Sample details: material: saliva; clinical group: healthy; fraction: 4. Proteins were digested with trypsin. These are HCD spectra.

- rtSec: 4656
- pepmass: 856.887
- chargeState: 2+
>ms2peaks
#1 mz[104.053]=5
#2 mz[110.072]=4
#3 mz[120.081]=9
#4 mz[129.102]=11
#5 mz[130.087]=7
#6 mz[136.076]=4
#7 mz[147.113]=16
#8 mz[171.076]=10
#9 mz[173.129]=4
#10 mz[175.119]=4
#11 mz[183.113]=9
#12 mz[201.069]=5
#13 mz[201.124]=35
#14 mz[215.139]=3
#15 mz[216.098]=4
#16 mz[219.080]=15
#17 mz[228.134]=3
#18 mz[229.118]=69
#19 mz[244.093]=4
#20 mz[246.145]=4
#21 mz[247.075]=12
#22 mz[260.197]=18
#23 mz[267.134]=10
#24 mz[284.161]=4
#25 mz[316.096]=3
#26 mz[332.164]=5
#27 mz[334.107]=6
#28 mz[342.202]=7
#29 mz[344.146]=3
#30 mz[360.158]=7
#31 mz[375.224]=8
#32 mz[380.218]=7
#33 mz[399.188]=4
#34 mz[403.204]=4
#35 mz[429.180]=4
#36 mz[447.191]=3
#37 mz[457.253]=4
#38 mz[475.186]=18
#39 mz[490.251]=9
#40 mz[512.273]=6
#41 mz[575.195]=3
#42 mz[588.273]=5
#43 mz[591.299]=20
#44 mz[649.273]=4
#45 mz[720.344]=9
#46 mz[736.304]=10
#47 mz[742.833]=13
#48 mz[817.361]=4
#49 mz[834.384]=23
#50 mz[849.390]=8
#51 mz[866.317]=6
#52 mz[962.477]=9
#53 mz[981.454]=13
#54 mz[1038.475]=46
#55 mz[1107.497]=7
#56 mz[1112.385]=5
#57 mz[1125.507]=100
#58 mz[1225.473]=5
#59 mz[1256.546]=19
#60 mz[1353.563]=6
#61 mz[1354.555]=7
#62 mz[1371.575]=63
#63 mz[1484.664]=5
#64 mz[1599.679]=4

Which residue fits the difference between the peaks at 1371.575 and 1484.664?
The gap equals 113.089 and corresponds to leucine or isoleucine (L/I), which has a residue mass of 113.084.

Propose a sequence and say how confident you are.
IDIN[+0.9840]MSGFNETDDLK
ID confidence: 99%
Runners-up: n/a

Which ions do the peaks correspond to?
{"104.053": "immonium M", "120.081": "immonium F", "129.102": "y1-H2O", "130.087": "y1-NH3", "147.113": "y1", "201.069": "MS-H2O internal", "201.124": "a2", "216.098": "NE-CO internal", "219.080": "MS internal", "229.118": "b2", "244.093": "NE internal", "247.075": "N[+0.9840]M internal", "260.197": "y2", "316.096": "N[+0.9840]MS-H2O internal", "334.107": "N[+0.9840]MS internal", "342.202": "b3", "344.146": "DIN[+0.9840] internal", "360.158": "IN[+0.9840]M internal", "375.224": "y3", "447.191": "IN[+0.9840]MS internal", "475.186": "DIN[+0.9840]M internal", "490.251": "y4", "588.273": "b5", "591.299": "y5", "720.344": "y6", "742.833": "y13++", "817.361": "y7-NH3", "834.384": "y7", "981.454": "y8", "1038.475": "y9", "1107.497": "y10-H2O", "1125.507": "y10", "1256.546": "y11", "1353.563": "y12-H2O", "1354.555": "y12-NH3", "1371.575": "y12", "1484.664": "y13", "1599.679": "y14"}

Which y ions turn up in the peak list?
y1, y2, y3, y4, y5, y6, y7, y8, y9, y10, y11, y12, y13 and y14.